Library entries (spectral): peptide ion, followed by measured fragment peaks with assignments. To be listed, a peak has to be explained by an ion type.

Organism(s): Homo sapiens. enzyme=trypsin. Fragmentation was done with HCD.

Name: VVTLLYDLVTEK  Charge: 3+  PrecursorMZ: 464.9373
mz=129.102, relInt=195, ann=y1-H2O;
mz=130.086, relInt=173, ann=y1-NH3;
mz=136.076, relInt=1000, ann=immonium Y;
mz=147.113, relInt=260, ann=y1;
mz=171.149, relInt=344, ann=a2;
mz=183.113, relInt=132, ann=internal VT-H2O;
mz=185.165, relInt=106, ann=internal LV-CO;
mz=187.144, relInt=358, ann=internal TL-CO;
mz=199.144, relInt=204, ann=b2;
mz=201.124, relInt=253, ann=internal VT;
mz=203.103, relInt=108, ann=internal TE-CO;
mz=213.159, relInt=100, ann=internal LV;
mz=215.139, relInt=222, ann=internal TL;
mz=229.119, relInt=119, ann=internal DL;
mz=231.098, relInt=74, ann=internal TE;
mz=258.144, relInt=234, ann=y2-H2O;
mz=276.156, relInt=145, ann=y2;
mz=279.098, relInt=160, ann=internal YD;
mz=282.181, relInt=437, ann=b3-H2O;
mz=296.197, relInt=183, ann=internal VTL-H2O;
mz=300.192, relInt=301, ann=b3;
mz=314.208, relInt=104, ann=internal VTL;
mz=328.222, relInt=175, ann=internal TLL;
mz=377.203, relInt=679, ann=y3;
mz=385.281, relInt=96, ann=a4;
mz=392.181, relInt=84, ann=internal LYD;
mz=395.265, relInt=288, ann=b4-H2O;
mz=413.276, relInt=101, ann=b4;
mz=427.291, relInt=179, ann=internal VTLL;
mz=458.260, relInt=112, ann=y4-H2O;
mz=476.272, relInt=450, ann=y4;
mz=508.351, relInt=80, ann=b5-H2O;
mz=526.362, relInt=75, ann=b5;
mz=589.356, relInt=293, ann=y5;
mz=704.384, relInt=296, ann=y6;
mz=867.451, relInt=97, ann=y7
Conf.: 99%

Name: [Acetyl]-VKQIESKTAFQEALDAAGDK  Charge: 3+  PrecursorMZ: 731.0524
mz=120.082, relInt=1000, ann=immonium F;
mz=129.103, relInt=396, ann=y1-H2O;
mz=130.087, relInt=243, ann=y1-NH3;
mz=147.114, relInt=420, ann=y1;
mz=258.109, relInt=163, ann=internal QE;
mz=276.134, relInt=189, ann=internal FQ;
mz=319.163, relInt=224, ann=y3;
mz=461.236, relInt=262, ann=y5;
mz=469.771, relInt=348, ann=b8-H2O²⁺;
mz=478.776, relInt=182, ann=b8²⁺;
mz=500.241, relInt=245, ann=y10-H2O²⁺;
mz=505.290, relInt=164, ann=b9-H2O²⁺;
mz=576.265, relInt=478, ann=y6;
mz=689.349, relInt=409, ann=y7;
mz=760.386, relInt=646, ann=y8;
mz=889.432, relInt=679, ann=y9;
mz=1000.457, relInt=308, ann=y10-NH3;
mz=1017.495, relInt=306, ann=y10;
mz=1027.583, relInt=402, ann=b9;
mz=1164.560, relInt=202, ann=y11
Conf.: 98%